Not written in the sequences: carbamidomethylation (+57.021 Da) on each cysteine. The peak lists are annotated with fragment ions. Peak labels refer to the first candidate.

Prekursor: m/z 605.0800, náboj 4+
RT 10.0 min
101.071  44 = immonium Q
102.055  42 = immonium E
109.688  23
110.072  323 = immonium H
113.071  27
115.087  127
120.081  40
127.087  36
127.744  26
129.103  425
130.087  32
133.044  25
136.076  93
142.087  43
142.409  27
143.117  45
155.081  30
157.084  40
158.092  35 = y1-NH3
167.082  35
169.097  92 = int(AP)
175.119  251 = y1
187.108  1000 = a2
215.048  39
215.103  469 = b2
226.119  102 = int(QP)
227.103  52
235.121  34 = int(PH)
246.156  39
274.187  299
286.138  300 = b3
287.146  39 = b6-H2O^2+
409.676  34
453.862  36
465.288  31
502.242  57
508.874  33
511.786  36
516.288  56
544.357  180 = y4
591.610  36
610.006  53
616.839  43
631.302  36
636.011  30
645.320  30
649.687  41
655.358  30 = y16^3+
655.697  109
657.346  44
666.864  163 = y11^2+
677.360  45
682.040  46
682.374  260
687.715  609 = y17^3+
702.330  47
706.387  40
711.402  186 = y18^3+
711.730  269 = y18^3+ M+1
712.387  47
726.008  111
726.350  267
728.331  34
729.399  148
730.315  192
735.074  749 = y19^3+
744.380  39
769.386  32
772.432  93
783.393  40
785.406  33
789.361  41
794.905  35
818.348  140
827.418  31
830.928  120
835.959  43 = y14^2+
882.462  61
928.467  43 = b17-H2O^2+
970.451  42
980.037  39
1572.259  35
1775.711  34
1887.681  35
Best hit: DVAAPHRQPLTSSERIDKQIR
Match confidence: fairly confident
Mods: none; Chemical formula: C102H173N35O33; Calculated mass: 2416.2935 Da; Mass error: -1.1 ppm; Explained intensity: 54%; Backbone bonds with an ion: 8 of 20; Taxon: Homo sapiens; Precursor neutral mass: 2416.291 Da

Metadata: Taxonomy: Homo sapiens. Supernatant of stimulated PBMCs, analysed by LC-MS/MS on a Q Exactive; technical injections a and b per donor. Recorded for this sample: material: PBMC supernatant (secretome). The proteins were cleaved with trypsin. Spectra were acquired by HCD fragmentation.